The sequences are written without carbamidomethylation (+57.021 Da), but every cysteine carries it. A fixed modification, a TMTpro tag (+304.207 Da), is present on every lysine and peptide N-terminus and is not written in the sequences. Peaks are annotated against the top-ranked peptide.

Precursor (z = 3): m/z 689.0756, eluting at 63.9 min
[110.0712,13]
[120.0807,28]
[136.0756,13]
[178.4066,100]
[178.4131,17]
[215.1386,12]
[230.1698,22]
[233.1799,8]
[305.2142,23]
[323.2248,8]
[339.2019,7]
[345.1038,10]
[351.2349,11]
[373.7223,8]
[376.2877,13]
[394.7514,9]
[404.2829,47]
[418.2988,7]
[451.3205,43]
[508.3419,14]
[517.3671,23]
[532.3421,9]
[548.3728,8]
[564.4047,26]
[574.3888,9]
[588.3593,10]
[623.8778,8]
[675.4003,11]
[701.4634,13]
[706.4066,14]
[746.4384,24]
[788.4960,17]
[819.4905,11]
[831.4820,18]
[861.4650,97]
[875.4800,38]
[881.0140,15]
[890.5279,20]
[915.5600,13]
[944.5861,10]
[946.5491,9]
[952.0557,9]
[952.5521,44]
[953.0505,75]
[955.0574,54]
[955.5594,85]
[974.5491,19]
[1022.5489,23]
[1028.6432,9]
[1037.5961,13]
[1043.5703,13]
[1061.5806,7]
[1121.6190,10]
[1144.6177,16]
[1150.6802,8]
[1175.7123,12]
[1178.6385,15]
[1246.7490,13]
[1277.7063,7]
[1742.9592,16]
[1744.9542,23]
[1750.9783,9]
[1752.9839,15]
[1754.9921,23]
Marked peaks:
451.32  y_1 +K
564.40  y_2 +L
701.46  y_3 +H
351.23  y_3++
788.50  y_4 +S
394.75  y_4++
944.59  y_6 +GV
675.40  b_3 +QLE
746.44  b_4 +A
875.48  b_5 +E
1022.55  b_6 +F
1121.62  b_7 +V
1178.64  b_8 +G
1277.71  b_9 +V
110.07  immonium H
120.08  immonium F
305.21  intact tag
Rank 1: QLEAEFVGVSHLK - highly likely
Modified residues: only the fixed ones; Formula: C82[13C]14H155N19[15N]4O26; Theoretical neutral mass: 2064.1865 Da; Precursor mass error: +8.9 ppm; Explained intensity: 24%; Bonds covered: 10 of 12; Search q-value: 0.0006; Species: Homo sapiens; Measured neutral mass: 2064.205 Da; Peptide ends: one end was not made by the enzyme; Residues whose order the peaks leave open: Q1-E3

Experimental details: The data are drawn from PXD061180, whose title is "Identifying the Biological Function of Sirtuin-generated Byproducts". Material from Homo sapiens was analysed. Experimental condition: strain: HCT116; material: cell lysate; extract: soluble fraction after 48-58 °C heat gradient; multiplexed treatments: water control, O-acetyl-ADP-ribose, ADP-ribose, nicotinamide, NAD, AMP (1 mM each). Proteolytic enzyme: trypsin. Mass spectrometer Orbitrap Fusion Lumos, fragmentation HCD.